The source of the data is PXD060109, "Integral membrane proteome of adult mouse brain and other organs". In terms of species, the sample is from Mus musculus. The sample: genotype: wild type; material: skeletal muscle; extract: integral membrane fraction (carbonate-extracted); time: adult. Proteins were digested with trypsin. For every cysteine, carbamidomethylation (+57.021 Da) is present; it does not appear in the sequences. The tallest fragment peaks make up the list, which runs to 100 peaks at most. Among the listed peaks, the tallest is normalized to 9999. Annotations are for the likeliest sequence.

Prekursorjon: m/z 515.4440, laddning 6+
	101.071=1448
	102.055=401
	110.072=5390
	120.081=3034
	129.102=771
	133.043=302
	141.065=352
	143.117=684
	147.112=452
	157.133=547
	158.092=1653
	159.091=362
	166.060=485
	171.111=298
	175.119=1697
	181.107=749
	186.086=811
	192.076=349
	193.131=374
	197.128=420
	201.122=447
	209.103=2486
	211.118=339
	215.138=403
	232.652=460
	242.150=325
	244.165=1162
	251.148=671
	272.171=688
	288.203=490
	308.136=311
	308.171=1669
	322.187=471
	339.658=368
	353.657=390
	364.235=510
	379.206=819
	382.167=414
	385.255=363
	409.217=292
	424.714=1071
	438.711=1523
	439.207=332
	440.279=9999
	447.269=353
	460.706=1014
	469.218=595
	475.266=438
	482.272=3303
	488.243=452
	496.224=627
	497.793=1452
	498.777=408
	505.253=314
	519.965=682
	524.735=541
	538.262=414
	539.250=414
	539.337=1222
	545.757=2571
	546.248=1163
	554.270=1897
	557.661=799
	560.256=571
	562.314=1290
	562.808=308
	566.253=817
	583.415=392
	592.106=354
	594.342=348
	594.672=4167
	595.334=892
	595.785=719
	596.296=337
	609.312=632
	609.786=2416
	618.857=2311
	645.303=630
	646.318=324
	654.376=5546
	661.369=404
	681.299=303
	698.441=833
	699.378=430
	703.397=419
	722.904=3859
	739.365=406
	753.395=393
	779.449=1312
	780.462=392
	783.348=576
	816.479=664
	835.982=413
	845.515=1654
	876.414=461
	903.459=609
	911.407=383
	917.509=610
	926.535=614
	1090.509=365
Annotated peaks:
- y1, 175.119
- y2, 288.203
- y3, 385.255
- y3++, 193.131
- y5, 539.337
- y8++, 440.279
- y9++, 497.793
- y10++, 562.314
- y11++, 618.857
- y12++, 654.376
- y13++, 722.904
- y13+++, 482.272
- y14++, 779.449
- y14+++, 519.965
- y15++, 835.982
- y15+++, 557.661
- b2, 171.111
- b3, 308.171
- b4, 379.206
- b8, 876.414
- b8++, 438.711
- b9++, 488.243
- b10, 1090.509
- b10++, 545.757
- b11++, 609.786
- b12++, 645.303
- y1-NH3, 158.092
- y17-H2O++, 926.535
- a2, 143.117
- int(AH-CO), 181.107
- int(AH), 209.103
- int(QL), 242.150
- int(LH), 251.148
- int(HAL), 322.187
- int(LLH), 364.235
- immonium Q, 101.071
- immonium E, 102.055
- immonium H, 110.072
- immonium C(cam), 133.043
Ranked matches: {"VAHALCSHVDQAQLLHALEDARLPGPLR": "99%"}
Theoretical neutral mass: 3086.6196 Da
Protein: Ryanodine receptor 1 (Ryr1, E9PZQ0)
Protein positions: 1682-1709
Protein's organism: Mus musculus
Precursor neutral mass: 3086.620 Da
Order taken from the database: V1-A2, L5-H8, A21-L23, P24-G25